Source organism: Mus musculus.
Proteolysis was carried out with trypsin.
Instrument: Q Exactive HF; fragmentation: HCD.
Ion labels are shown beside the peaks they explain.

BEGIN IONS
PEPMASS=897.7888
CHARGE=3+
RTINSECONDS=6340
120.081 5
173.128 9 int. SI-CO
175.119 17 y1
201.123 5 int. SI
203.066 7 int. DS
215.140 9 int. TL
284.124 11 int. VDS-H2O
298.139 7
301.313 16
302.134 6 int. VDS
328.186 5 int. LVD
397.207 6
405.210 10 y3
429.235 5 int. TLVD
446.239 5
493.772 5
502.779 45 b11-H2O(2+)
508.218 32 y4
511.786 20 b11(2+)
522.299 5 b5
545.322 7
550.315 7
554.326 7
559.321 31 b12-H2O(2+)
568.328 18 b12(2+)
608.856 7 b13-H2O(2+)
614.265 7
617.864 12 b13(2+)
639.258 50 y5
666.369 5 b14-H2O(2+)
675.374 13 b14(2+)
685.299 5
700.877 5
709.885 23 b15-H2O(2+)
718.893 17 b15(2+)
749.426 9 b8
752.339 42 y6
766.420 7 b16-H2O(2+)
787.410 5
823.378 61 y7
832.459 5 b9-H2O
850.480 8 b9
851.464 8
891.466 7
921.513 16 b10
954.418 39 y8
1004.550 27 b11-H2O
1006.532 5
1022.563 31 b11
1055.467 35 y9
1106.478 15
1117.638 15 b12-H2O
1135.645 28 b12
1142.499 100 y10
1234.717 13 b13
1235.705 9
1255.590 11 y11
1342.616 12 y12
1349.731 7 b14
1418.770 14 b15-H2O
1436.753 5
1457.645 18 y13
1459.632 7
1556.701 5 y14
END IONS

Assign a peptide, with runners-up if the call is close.
LGTLHGGLTATLVDSISTMALMCTER
Probability correct: 99%

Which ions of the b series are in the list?
b5, b8, b9, b10, b11, b12, b13, b14 and b15.

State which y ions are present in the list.
y1, y3, y4, y5, y6, y7, y8, y9, y10, y11, y12, y13 and y14.

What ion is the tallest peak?
What appears at m/z 1142.499 is y10, namely the last 10 residues (STMALMCTER), charge 1+.

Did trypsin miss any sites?
There are none.